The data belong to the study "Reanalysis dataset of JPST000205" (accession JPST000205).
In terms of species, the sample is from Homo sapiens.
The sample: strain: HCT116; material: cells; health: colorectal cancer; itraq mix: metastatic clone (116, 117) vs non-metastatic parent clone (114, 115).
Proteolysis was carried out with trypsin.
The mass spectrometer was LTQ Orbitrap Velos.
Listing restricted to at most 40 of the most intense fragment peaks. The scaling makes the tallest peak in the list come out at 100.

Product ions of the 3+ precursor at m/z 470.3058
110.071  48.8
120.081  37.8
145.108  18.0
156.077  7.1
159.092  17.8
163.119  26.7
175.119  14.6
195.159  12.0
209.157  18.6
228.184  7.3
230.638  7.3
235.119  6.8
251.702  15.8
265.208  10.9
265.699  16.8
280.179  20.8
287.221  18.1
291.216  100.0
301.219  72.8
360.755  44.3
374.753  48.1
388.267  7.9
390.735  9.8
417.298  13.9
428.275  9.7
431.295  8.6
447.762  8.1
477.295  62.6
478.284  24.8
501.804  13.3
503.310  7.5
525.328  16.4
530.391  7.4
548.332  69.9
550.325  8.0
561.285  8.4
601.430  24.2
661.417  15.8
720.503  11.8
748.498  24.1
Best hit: [+144.1021]-K[+144.1021]IAFIAWK[+144.1021] [99%]
Molecular formula: C62[13C]9H113N14[15N]3O12 | Bonds covered: 7 of 7 | Protein match: Telomere-associated protein RIF1 (RIF1, Q5UIP0) | Protein positions: 291-298 | Measured neutral mass: 1407.896 Da
Annotation:
y1 291.22
b3^2+ 301.22
y3 548.33
y2 477.30
b4^2+ 374.75
imm(F) 120.08
b3 601.43
b4 748.50
b1^2+ 209.16
imm(W) 159.09
b2^2+ 265.70
y4 661.42
a4 720.50
b5^2+ 431.30
b2 530.39
y2-NH3^2+ 230.64